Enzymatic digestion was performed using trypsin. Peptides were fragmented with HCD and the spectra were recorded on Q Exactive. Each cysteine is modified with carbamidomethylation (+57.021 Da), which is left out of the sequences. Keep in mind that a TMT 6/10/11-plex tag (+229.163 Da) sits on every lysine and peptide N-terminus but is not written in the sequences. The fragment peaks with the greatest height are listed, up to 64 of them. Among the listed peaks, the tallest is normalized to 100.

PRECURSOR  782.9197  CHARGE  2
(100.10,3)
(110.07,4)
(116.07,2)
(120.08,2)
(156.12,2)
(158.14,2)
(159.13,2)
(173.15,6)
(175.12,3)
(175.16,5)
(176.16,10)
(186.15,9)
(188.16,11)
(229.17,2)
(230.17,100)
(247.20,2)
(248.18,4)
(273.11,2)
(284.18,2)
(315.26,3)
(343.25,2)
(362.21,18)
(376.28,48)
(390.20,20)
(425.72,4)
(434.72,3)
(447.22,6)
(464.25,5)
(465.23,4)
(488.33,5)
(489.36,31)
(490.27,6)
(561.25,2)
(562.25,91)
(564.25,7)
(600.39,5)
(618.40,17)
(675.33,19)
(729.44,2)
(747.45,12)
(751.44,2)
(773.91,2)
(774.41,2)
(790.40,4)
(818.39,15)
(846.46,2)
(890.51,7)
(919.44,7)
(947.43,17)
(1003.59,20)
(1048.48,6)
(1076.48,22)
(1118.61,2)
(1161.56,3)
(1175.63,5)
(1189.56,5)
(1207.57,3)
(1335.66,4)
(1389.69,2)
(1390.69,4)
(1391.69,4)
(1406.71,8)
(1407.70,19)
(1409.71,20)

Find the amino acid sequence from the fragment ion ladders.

The precursor m/z of 782.9197 at charge 2+ translates to a neutral mass of 1563.825 Da.

y ladder, read from the C-terminal end, beginning with water plus a proton (19.018):
y1 376.28: +357.26 = K(+229.16)
y2 489.36: +113.08 = L/I
y3 618.40: +129.04 = E
y4 747.45: +129.05 = E
y5 890.51: +143.06 = E(+14.02)
y6 1003.59: +113.08 = L/I
y7 1118.61: +115.02 = D
y8 1175.63: +57.02 = G
Step from the final y ion to the whole peptide (MH+): 389.20 = C(+57.02) with the terminal +229.16

From the N-terminus, the b series, with one proton (1.007) as its origin:
b1 390.20: +389.19 = C(+57.02) with the terminal +229.16
b2 447.22: +57.02 = G
b3 562.25: +115.03 = D
b4 675.33: +113.08 = L/I
b5 818.39: +143.06 = E(+14.02)
b6 947.43: +129.04 = E
b7 1076.48: +129.05 = E
b8 1189.56: +113.08 = L/I
Spacing between the final b ion and MH+ minus water: 357.26 = K(+229.16)

For the matched peptide, CGDLE[Methyl]EELK, the calculated mass is 1563.822 Da. Note that the steps do not separate L from I.

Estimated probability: 0.90
Peak assignments:
230.17	intact tag
273.11	internal E[Methyl]E
362.21	a1
376.28	y1
390.20	b1
447.22	b2
489.36	y2
562.25	b3
600.39	y3-H2O
618.40	y3
675.33	b4
729.44	y4-H2O
747.45	y4
773.91	prec-H2O++
774.41	prec-NH3++
790.40	a5
818.39	b5
890.51	y5
919.44	a6
947.43	b6
1003.59	y6
1048.48	a7
1076.48	b7
1118.61	y7
1161.56	a8
1175.63	y8
1189.56	b8